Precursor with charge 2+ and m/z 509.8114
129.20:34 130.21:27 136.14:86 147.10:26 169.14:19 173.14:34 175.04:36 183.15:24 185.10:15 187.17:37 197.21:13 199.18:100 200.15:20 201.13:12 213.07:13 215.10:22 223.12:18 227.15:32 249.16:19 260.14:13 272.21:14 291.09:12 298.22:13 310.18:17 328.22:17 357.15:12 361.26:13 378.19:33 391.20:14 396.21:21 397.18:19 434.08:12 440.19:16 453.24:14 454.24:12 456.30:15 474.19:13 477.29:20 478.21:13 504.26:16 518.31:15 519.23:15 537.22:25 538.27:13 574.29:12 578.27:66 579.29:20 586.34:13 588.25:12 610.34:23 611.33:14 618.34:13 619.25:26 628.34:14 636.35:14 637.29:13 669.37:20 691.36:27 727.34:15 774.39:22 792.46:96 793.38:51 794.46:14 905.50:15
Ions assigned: 199.18 [a2]; 792.46 [y8]; 578.27 [y6]; 793.38 [y8 13C]; 378.19 [y4]; 227.15 [b2]; 691.36 [y7]; 147.10 [y1]; 774.39 [y8-18]; 579.29 [y6 13C]; 477.29 [y5]; 310.18 [b3-18]; 328.22 [b3]; 905.50 [y9]; 453.24 [y9^2]; 291.09 [y3]
Shortlist:
1) IITITVSSGK (confident, 99%)
PTMs: none
Molecular formula: C45H83N11O15
Precursor error: +1.2 ppm
Bond coverage: 8 of 9
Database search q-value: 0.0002
Source protein: Peptidase S15 (Tery_0437, Q119C8)
Taxon: Trichodesmium erythraeum
Observed mass: 1017.608 Da
Order taken from the database: S8-G9

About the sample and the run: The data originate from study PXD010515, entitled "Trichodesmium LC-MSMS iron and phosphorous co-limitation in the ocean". The sample material stems from Trichodesmium erythraeum IMS101. Experimental condition: strain: IMS101. The sample was digested using trypsin. Instrument | Orbitrap Fusion. The fragment scans are low resolution (about ±0.5 m/z).